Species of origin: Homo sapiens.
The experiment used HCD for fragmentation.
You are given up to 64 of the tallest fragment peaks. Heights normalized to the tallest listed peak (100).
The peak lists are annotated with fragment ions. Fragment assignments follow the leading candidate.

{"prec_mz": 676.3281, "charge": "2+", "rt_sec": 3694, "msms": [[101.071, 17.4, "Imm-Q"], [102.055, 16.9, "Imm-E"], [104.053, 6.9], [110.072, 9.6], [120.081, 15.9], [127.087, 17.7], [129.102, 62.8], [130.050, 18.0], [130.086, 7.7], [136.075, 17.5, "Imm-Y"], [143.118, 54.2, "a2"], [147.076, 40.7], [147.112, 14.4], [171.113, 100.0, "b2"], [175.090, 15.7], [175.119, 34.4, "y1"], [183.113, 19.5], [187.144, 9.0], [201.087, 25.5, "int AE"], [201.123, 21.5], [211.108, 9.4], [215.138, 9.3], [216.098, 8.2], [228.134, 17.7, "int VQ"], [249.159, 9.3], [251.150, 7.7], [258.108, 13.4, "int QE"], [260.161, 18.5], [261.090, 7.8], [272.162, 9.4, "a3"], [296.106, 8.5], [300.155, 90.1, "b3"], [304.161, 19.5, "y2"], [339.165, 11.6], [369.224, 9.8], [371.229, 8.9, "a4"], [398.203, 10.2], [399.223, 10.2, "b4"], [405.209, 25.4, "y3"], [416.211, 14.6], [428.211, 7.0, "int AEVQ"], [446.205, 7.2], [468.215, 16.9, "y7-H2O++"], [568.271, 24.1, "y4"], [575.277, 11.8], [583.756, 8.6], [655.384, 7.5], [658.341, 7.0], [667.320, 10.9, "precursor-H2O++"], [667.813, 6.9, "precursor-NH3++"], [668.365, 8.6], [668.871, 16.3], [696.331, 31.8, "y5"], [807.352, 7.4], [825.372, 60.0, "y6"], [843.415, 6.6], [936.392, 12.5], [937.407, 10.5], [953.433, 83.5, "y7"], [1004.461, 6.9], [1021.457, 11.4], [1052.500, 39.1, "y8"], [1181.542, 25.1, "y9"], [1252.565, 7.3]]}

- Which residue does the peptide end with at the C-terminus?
  It is arginine (R).

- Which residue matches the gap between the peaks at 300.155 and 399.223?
  Peak-to-peak difference 99.068; matches valine (V), residue mass 99.068.

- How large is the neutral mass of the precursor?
  By the relation M = (m/z − 1.00728) × 2, M is 1350.642 Da.

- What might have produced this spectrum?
  VAEVQEQYTER, very strong, 99%

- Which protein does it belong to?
  Inverted formin-2 (INF2, Q27J81), residues 858 to 868.

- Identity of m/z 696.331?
  m/z: 696.331 | Ion: y5 | Description: the last 5 residues (QYTER), charge 1+